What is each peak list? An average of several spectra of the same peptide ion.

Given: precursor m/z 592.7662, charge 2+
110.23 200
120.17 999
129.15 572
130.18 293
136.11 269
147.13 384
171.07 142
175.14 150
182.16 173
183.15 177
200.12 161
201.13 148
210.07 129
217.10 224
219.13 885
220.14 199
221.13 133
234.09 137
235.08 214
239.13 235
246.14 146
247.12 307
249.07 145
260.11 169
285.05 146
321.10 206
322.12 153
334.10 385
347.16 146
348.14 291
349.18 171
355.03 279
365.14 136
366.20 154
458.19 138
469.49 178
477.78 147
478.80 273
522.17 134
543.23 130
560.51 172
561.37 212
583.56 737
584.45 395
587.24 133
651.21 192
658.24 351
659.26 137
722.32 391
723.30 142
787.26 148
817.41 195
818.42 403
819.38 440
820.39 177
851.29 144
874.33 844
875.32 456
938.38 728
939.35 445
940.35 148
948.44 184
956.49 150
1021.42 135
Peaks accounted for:
ion	m/z
y1 +R	175.14
y2 +A	246.14
y4 +EM(+15.99)	522.17
y5 +E	651.21
y6 +A	722.32
y7 +E	851.29
y8 +S	938.38
y9++ +F	543.23
b2 +VF	247.12
b3 +S	334.10
a2	219.13
precursor-H2O++	583.56
imm(F)	120.17
y6 13C	723.30
Call: VFSEAEEM(+15.99)AR
Reliability: firm, 99%
Alternatives: nothing close
Mods: oxidation on M8
Molecular formula: C49H77N13O19S
Calculated monoisotopic mass: 1183.5179 Da
Bond coverage: 8 of 9
Residues whose order the peaks leave open: E7-M8

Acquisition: The biological material was derived from Zea mays. For these spectra the fragmentation method was HCD. Low-resolution MS/MS; allow 0.5 m/z on fragment masses.